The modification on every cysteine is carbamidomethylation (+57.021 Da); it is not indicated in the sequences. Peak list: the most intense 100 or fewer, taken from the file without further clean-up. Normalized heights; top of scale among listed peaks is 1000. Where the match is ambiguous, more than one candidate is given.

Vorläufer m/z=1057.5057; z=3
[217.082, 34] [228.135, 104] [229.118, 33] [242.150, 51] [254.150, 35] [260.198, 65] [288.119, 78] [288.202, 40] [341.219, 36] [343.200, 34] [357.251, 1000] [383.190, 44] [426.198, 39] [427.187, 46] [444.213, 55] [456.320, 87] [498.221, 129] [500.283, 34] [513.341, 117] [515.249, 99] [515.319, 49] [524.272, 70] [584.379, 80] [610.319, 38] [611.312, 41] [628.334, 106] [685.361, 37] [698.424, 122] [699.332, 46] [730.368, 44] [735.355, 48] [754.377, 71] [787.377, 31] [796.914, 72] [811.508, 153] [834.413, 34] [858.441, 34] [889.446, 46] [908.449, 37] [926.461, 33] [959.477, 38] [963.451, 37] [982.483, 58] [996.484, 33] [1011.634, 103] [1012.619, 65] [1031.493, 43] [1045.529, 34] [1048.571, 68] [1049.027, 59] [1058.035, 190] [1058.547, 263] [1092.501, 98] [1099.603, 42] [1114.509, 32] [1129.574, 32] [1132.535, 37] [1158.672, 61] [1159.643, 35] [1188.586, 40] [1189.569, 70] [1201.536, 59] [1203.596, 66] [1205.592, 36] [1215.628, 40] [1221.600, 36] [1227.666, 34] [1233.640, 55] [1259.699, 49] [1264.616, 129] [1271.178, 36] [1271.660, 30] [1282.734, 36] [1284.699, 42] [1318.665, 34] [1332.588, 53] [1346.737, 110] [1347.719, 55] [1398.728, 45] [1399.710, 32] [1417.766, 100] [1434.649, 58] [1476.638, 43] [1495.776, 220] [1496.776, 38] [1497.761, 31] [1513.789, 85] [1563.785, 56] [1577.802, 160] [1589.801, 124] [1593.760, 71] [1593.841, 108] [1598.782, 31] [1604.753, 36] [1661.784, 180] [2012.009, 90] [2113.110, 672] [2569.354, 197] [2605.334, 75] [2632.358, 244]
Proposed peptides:
1. ESAGVGALSHDGSLIAVEHTEHGDAM(+15.99)HSAIR, possible
Labelled peaks:
217.082,b2
288.119,b3
288.202,y2
426.198,b5-H2O
444.213,b5
685.361,b8
730.368,y6
754.377,b9-H2O
1045.529,y19^2
1092.501,y10-H2O

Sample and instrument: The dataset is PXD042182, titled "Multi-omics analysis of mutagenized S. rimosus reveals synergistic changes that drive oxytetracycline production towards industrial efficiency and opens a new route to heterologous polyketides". The analysed material came from Streptomyces rimosus subsp. rimosus. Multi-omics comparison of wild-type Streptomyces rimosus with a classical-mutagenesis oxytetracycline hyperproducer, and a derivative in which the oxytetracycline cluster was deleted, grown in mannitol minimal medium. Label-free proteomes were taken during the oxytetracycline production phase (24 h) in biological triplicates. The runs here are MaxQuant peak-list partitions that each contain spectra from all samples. Protease used: trypsin. Which instrument? Q Exactive HF. Peaks come from MaxQuant's processed lists, in which most multiply charged fragments are given as 1+.